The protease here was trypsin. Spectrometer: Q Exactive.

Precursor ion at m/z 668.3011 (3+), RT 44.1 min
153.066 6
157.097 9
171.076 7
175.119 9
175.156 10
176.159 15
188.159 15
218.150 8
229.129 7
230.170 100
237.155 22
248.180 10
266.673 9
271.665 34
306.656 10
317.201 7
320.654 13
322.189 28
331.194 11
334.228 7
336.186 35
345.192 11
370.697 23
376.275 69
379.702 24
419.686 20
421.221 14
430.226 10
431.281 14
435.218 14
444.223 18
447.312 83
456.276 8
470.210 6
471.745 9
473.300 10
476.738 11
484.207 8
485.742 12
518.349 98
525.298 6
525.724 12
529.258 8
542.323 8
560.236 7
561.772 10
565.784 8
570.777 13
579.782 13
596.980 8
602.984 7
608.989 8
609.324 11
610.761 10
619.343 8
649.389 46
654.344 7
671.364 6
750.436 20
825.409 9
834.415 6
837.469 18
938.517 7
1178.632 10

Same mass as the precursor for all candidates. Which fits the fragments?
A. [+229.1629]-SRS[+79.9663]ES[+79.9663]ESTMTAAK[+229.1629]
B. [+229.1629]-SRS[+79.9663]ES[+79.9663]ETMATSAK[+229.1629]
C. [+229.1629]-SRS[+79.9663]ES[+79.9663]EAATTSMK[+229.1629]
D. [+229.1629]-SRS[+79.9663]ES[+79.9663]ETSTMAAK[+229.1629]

Best fit: D
Matched b and y ion counts: 9 for A, 8 for B, 6 for C and 11 for D.

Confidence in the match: 95%
Marked peaks:
- y1+, 376.275
- y2+, 447.312
- y3+, 518.349
- y4+, 649.389
- y5+, 750.436
- y6+, 837.469
- y7+, 938.517
- b1+, 317.201
- b2+, 473.300
- b2++, 237.155
- b3++, 320.654
- b2-NH3+, 456.276
- b3-H3PO4+, 542.323
- b3-H3PO4++, 271.665
- b4-H3PO4+, 671.364
- b4-H3PO4++, 336.186
- b5-H3PO4++, 419.686
- b6-H3PO4++, 484.207
- whole tag, 230.170